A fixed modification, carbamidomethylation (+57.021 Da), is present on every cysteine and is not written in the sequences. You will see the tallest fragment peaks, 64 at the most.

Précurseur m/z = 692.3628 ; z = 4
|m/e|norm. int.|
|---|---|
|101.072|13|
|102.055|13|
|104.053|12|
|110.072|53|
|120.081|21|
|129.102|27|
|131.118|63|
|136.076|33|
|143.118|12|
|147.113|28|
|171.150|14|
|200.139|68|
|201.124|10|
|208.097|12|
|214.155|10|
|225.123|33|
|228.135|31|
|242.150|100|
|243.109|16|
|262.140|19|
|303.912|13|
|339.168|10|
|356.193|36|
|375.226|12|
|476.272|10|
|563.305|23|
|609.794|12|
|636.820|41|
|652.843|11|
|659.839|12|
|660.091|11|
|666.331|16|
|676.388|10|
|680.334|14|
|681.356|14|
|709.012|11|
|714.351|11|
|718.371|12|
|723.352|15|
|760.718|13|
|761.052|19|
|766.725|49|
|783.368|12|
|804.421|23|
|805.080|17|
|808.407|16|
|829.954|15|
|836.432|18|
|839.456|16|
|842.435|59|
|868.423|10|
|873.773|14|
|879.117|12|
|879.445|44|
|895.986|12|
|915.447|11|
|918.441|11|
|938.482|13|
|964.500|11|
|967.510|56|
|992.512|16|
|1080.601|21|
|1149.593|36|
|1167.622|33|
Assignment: IQNIGEQGHMALLGHSLGAYISTLDK, 0.99
Chemical formula: C121H196N34O38S; Precursor mass error: +1.8 ppm; Explained intensity: 64%; Bond coverage: 17 of 25; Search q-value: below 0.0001; Protein: Pyridoxal-dependent decarboxylase domain-containing protein 1 (Pdxdc1, Q99K01); Position in protein: 82-107; Precursor neutral mass: 2765.422 Da; Residues the ladder does not order: I1-Q2, G5-Q7, G8-M10, A11-L13, G18-A19
Peaks accounted for: 101.072 -> imm(Q); 102.055 -> imm(E); 104.053 -> imm(M); 110.072 -> imm(H); 129.102 -> y1-18; 136.076 -> imm(Y); 147.113 -> y1; 200.139 -> int. NI-28; 201.124 -> int. SL; 214.155 -> a2; 225.123 -> b2-17; 228.135 -> int. NI; 242.150 -> b2; 243.109 -> int. QN; 262.140 -> y2; 339.168 -> b3-17; 356.193 -> b3; 375.226 -> y3; 476.272 -> y4; 563.305 -> y5; 652.843 -> y12(2+); 676.388 -> y6; 681.356 -> y13(2+); 766.725 -> y22(3+); 804.421 -> y23(3+); 829.954 -> y16(2+); 839.456 -> y7; 842.435 -> y24(3+); 964.500 -> b19(2+); 967.510 -> y9; 992.512 -> y19(2+); 1080.601 -> y10; 1149.593 -> y22(2+); 1167.622 -> y11

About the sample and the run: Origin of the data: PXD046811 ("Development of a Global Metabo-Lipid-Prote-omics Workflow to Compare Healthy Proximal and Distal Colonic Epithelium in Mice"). The sample was sourced from Mus musculus. Protease: trypsin. Instrument and fragmentation method: Q Exactive HF-X, HCD.